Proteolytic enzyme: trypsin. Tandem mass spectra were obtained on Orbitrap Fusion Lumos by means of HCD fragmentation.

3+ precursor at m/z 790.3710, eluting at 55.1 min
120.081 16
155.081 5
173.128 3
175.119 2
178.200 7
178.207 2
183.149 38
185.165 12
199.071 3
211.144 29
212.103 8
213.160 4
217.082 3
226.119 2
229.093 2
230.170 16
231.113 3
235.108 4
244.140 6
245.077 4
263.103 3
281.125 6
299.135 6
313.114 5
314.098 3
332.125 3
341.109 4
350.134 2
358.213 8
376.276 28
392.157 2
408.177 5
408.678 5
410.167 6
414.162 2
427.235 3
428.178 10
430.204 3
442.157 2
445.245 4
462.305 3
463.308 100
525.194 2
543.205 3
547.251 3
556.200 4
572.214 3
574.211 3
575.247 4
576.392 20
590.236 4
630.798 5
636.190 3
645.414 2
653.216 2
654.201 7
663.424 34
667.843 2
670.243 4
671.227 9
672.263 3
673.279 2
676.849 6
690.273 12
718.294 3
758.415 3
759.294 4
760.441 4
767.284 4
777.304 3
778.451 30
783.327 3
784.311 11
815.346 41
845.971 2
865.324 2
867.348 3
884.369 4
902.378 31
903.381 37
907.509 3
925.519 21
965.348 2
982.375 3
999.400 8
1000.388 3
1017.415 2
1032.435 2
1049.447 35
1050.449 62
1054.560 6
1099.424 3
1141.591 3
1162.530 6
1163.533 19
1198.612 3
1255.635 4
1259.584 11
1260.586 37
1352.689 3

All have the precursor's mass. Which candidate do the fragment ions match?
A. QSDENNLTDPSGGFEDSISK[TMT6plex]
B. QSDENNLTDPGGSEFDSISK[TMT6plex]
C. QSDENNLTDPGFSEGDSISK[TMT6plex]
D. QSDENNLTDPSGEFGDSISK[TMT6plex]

Best fit: B
How many b and y ions match? 13 for A, 15 for B, 12 for C and 11 for D.

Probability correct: 99%
Labelled peaks: 120.081 immonium F, 155.081 int(PG), 199.071 b2-NH3, 212.103 int(PGG), 217.082 int(TD), 229.093 int(NN), 230.170 tag ion, 235.108 int(FD-CO), 245.077 int(DE), 263.103 int(FD), 299.135 int(PGGS), 313.114 b3-H2O, 314.098 b3-NH3, 332.125 int(FDS-H2O), 350.134 int(FDS), 376.276 y1, 428.178 int(PGGSE), 442.157 b4-H2O, 463.308 y2, 556.200 b5-H2O, 574.211 b5, 575.247 int(PGGSEF), 576.392 y3, 645.414 y4-H2O, 663.424 y4, 667.843 y11-H2O(2+), 670.243 b6-H2O, 671.227 b6-NH3, 676.849 y11(2+), 760.441 y5-H2O, 778.451 y5, 783.327 b7-H2O, 784.311 b7-NH3, 884.369 b8-H2O, 902.378 b8, 907.509 y6-H2O, 925.519 y6, 999.400 b9-H2O, 1000.388 b9-NH3, 1017.415 b9, 1054.560 y7, 1141.591 y8, 1198.612 y9, 1255.635 y10, 1352.689 y11